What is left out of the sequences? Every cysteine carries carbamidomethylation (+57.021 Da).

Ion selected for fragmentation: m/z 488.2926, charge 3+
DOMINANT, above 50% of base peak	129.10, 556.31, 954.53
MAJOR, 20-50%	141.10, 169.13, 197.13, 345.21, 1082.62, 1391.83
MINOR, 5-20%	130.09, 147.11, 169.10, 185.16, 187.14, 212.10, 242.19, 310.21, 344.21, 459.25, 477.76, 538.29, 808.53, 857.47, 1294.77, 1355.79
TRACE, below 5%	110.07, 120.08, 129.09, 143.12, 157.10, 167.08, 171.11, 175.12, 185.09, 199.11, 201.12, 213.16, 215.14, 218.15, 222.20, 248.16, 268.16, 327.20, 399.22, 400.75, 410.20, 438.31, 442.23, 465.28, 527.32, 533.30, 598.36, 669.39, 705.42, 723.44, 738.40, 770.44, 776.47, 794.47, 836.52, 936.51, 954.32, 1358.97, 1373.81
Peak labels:
y1-18: 129.10
y1-17: 130.09
a2: 141.10
y1: 147.11
internal-PS-28: 157.10
internal-PS-18: 167.08
b2: 169.10
internal-PV-28: 169.13
internal-PT-28: 171.11
internal-PS: 185.09
internal-VI-28: 185.16
internal-TL-28: 187.14
internal-PV: 197.13
internal-PT: 199.11
internal-PN: 212.10
internal-VI: 213.16
internal-TL: 215.14
internal-IK: 242.19
y2: 248.16
b3: 268.16
internal-PVI: 310.21
y3-18: 327.20
y3: 345.21
internal-PSTL: 399.22
internal-PNPT: 410.20
internal-PVIK: 438.31
y4-17: 442.23
y4: 459.25
y9(2+): 477.76
y10-17(2+): 533.30
y5-18: 538.29
y5: 556.31
y11(2+): 598.36
y6: 669.39
y7: 770.44
b8-18: 776.47
b8: 794.47
y8: 857.47
y9-18: 936.51
y9: 954.53
y10: 1082.62
y12: 1294.77
y13-18: 1373.81
y13: 1391.83
Best match: APVIKPSTLPNPTK
Conf.: 99%
PTMs: none | Bonds covered: 13 of 13 | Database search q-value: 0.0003 | Protein match: ATP citrate synthase (acl2, A0A8S8ZNP2) | Position in protein: 22-35 | Observed mass: 1461.856 Da

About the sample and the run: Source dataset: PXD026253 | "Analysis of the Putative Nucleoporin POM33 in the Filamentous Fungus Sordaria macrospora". The specimen is from Sordaria macrospora. Sample conditions: material: mycelium; medium: biomalt maize medium (BMM), liquid; time: 3 days growth; extract: anti-TagRFP-T pulldown, in-gel tryptic digest. Protease for the digest: trypsin. Spectrometer: Q Exactive HF. These are deconvoluted peaks, so an ion of higher charge, the precursor included, can appear at its 1+ m/z.